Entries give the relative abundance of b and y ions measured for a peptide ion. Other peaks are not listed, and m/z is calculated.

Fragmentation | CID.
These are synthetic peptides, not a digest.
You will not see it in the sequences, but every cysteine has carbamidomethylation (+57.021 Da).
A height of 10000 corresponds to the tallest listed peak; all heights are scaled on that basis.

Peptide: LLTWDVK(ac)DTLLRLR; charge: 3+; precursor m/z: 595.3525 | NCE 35
175.119; 100 y1 / 222.656; 100 y3²⁺ / 227.175; 1000 b2 / 288.203; 200 y2 /
328.223; 200 b3 / 386.264; 200 y6²⁺ / 444.304; 300 y3 / 449.755; 200 b7²⁺ /
507.269; 100 b8²⁺ / 514.302; 3601 b4 / 528.830; 300 y8²⁺ / 557.793; 800 b9²⁺ /
578.364; 1600 y9²⁺ / 614.335; 100 b10²⁺ / 629.329; 200 b5 / 635.878; 1600 y10²⁺ /
670.472; 100 y5 / 728.398; 100 b6 / 728.917; 2200 y11²⁺ / 748.927; 300 b12²⁺ /
771.520; 1100 y6 / 779.441; 10000 y12²⁺ / 805.469; 100 b13²⁺ / 835.983; 900 y13²⁺

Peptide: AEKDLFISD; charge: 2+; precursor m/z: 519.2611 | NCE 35
201.087; 1200 b2 / 221.077; 6299 y2 / 329.182; 200 b3 / 334.161; 1600 y3 /
409.226; 800 b7²⁺ / 444.209; 900 b4 / 452.742; 3701 b8²⁺ / 481.229; 3201 y4 /
557.293; 3501 b5 / 594.313; 200 y5 / 704.361; 3201 b6 / 709.340; 300 y6 /
817.445; 10000 b7 / 837.435; 2000 y7 / 904.477; 800 b8

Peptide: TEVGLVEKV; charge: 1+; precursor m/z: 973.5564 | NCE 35
330.166; 600 b3 / 375.224; 1400 y3 / 387.187; 400 b4 / 474.292; 3101 y4 /
500.271; 3401 b5 / 587.376; 900 y5 / 599.340; 4800 b6 / 644.398; 3999 y6 /
728.383; 5200 b7 / 743.466; 10000 y7 / 856.477; 3401 b8 / 872.509; 200 y8